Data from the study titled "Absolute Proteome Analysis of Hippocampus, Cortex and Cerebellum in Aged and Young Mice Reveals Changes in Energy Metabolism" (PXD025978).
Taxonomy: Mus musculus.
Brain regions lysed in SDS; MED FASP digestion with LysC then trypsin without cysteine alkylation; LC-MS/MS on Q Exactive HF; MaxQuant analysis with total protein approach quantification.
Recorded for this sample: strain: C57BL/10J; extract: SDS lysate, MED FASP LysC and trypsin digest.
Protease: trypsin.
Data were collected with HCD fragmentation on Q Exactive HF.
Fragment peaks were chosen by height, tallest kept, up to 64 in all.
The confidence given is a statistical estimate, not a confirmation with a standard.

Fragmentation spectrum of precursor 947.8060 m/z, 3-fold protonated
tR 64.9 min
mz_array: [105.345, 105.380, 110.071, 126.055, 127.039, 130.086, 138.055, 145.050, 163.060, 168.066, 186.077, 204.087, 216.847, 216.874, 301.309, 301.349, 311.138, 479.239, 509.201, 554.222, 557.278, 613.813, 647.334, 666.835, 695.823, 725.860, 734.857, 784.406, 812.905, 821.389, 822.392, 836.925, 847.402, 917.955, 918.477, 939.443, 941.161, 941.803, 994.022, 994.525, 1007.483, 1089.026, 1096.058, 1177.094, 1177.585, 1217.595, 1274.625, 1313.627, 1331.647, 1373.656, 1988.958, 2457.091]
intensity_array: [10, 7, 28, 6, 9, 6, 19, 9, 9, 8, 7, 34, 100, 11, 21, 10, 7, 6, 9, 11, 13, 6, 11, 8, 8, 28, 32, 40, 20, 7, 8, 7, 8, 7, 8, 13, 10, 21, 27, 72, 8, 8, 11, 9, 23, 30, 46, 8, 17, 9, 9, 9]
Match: RLTEAPSCSVSISHVGPIADSSPAASSSK
Confidence in the match: 90%
Monoisotopic mass: 2840.3974 Da
Precursor error: -0.4 ppm
Intensity explained: 40%
Protein: PHD finger protein 24 (Phf24, Q80TL4)
Measured neutral mass: 2840.396 Da
Order not shown by the fragments: R1-S13, P17-I18, A19-D20, P23-A24, A25-K29
What each peak is: 1274.625 (y14), 784.406 (b15^2), 734.857 (b14^2), 1217.595 (y13), 725.860 (b14-H2O^2), 110.071 (imm H), 941.803 (precursor-H2O^3), 812.905 (b16^2), 1331.647 (b13), 557.278 (b11-H2O^2), 647.334 (y7), 1007.483 (y11), 1089.026 (b22-H2O^2), 1313.627 (b13-H2O), 917.955 (b18^2), 821.389 (y9), 613.813 (b12-H2O^2), 130.086 (y1-NH3), 479.239 (y5)